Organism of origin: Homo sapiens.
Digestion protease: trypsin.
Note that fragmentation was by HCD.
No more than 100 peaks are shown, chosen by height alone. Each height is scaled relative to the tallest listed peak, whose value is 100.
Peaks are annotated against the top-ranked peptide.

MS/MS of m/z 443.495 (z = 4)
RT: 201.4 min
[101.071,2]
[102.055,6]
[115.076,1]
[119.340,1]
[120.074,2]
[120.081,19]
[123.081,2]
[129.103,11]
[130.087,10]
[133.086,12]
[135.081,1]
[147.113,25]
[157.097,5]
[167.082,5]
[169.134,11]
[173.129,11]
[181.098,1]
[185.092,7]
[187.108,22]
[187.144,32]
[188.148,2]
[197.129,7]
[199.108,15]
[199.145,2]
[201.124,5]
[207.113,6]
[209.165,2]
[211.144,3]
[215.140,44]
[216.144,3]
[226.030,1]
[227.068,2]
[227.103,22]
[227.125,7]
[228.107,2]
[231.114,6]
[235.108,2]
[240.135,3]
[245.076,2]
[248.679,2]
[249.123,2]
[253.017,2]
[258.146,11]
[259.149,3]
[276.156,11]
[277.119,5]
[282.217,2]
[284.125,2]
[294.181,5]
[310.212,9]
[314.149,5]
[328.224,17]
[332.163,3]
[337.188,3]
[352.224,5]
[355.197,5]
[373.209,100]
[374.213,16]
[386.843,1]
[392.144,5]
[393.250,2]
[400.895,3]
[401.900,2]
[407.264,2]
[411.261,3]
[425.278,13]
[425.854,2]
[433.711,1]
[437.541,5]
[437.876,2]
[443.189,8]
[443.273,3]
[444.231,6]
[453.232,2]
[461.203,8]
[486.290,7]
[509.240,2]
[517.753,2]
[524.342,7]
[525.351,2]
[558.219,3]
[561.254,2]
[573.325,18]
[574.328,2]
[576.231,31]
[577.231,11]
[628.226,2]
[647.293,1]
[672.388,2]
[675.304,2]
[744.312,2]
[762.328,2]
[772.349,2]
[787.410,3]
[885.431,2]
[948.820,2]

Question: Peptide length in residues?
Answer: It has 16 residues.

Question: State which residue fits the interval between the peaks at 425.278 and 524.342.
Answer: The spacing comes out at 99.064. That corresponds to valine (V), residue mass 99.068.

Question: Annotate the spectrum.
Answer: 147.11 is y1 | 276.16 is y2 | 373.21 is y3 | 187.11 is y3++ | 486.29 is y4 | 573.33 is y5 | 672.39 is y6 | 215.14 is b2 | 328.22 is b3 | 425.28 is b4 | 524.34 is b5 | 129.10 is y1-H2O | 130.09 is y1-NH3 | 258.15 is y2-H2O | 355.20 is y3-H2O | 197.13 is b2-H2O | 310.21 is b3-H2O | 407.26 is b4-H2O | 187.14 is a2 | 157.10 is int(PS-CO) | 167.08 is int(PS-H2O) | 173.13 is int(SI-CO) | 185.09 is int(PS) | 199.11 is int(PE-CO) | 201.12 is int(SI) | 207.11 is int(SF-CO) | 211.14 is int(LP) | 227.07 is int(ED-H2O) | 227.10 is int(PE) | 235.11 is int(SF) | 245.08 is int(ED) | 249.12 is int(FE-CO) | 277.12 is int(FE) | 294.18 is int(PVP) | 314.15 is int(PSF-H2O) | 332.16 is int(PSF) | 392.14 is int(FED) | 461.20 is int(PSFE) | 576.23 is int(PSFED) | 675.30 is int(PSFEDV) | 102.06 is imm E | 120.08 is imm F | 188.15 is a2 isotope | 216.14 is b2 isotope | 228.11 is int(PE) isotope | 259.15 is y2-H2O isotope | 374.21 is y3 isotope | 574.33 is y5 isotope | 577.23 is int(PSFED) isotope

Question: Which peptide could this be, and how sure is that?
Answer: TLLPVPSFEDVSIPEK
Chance of being right: 0.99

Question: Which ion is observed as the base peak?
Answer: That's y3 at m/z 373.209, in other words the last 3 residues (PEK), charge 1+.